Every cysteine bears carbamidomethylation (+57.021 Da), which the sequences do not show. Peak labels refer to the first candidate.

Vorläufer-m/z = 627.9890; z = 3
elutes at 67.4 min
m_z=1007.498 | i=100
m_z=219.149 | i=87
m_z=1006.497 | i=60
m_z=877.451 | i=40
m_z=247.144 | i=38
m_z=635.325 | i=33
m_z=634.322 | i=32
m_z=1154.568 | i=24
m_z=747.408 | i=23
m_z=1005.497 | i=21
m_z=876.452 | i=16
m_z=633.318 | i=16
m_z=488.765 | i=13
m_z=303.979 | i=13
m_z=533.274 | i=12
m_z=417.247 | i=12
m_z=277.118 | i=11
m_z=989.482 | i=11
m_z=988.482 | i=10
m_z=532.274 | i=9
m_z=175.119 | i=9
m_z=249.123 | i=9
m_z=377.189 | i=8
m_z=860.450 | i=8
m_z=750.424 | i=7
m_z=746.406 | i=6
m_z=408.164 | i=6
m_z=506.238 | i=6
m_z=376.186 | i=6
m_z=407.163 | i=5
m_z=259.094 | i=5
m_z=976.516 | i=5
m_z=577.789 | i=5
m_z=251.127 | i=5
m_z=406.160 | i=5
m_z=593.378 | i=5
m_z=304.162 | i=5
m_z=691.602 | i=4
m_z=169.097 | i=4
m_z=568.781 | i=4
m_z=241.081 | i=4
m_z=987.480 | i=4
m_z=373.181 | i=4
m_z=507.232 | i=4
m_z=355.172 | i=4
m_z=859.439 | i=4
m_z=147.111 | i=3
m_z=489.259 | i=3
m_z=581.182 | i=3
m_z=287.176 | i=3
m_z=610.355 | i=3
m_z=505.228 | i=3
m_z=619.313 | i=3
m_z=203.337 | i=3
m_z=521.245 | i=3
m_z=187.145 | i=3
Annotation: -
Best candidate: not identified
Observed mass: 1880.945 Da

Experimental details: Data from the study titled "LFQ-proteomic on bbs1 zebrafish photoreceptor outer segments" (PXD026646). This sample is of Danio rerio origin. Outer segments isolated from dissected retinae, sucrose gradient enrichment, iST kit digestion (trypsin), iRT spike-in; nanoLC C18 (M-Class) on Q Exactive HF-X, DDA top20 HCD, label-free quantification. Proteolysis: trypsin. The spectra were recorded with HCD fragmentation.